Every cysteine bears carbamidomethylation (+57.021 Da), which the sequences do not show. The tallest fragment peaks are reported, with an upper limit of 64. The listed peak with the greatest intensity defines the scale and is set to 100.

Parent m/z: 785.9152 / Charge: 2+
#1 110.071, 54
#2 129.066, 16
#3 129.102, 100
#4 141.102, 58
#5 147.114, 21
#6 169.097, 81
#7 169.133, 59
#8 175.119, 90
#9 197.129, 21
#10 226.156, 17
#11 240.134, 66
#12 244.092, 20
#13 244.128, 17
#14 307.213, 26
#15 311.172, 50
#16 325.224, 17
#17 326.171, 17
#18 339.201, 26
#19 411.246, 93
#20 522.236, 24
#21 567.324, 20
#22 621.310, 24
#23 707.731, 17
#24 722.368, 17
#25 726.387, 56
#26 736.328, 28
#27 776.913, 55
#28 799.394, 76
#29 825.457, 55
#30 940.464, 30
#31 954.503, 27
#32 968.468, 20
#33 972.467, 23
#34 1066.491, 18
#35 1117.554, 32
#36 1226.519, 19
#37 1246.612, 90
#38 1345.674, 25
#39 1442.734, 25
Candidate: KPVEYEVTVDHVR
Est. probability: 99%
Modifications: none
Precursor mass error: +0.5 ppm
Share of listed intensity explained: 50%
From protein: Oxidoreductase, NAD-dependent (MXAN_6016, Q1CZM2)
Organism: Myxococcus xanthus
Order not fixed by the main ion series: T8-D10, H11-V12
Annotated peaks: y3 = 411.246, y1 = 175.119, y10 = 1246.612, internal-PV-CO = 169.133, y6 = 726.387, p-H2O(2+) = 776.913, y7 = 825.457, imm H = 110.071, y9 = 1117.554, y8 = 954.503, b3-H2O = 307.213, y11 = 1345.674, y12 = 1442.734, internal-PV = 197.129, b3 = 325.224, internal-PVE = 326.171, b2 = 226.156

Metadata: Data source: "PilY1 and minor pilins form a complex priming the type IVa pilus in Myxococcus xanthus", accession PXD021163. Sample from Myxococcus xanthus DK 1622. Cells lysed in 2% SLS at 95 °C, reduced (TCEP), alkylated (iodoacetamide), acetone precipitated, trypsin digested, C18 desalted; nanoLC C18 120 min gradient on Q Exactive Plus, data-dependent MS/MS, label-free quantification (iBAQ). Sample conditions: strain: DK1622 derivative. The digest was prepared with trypsin.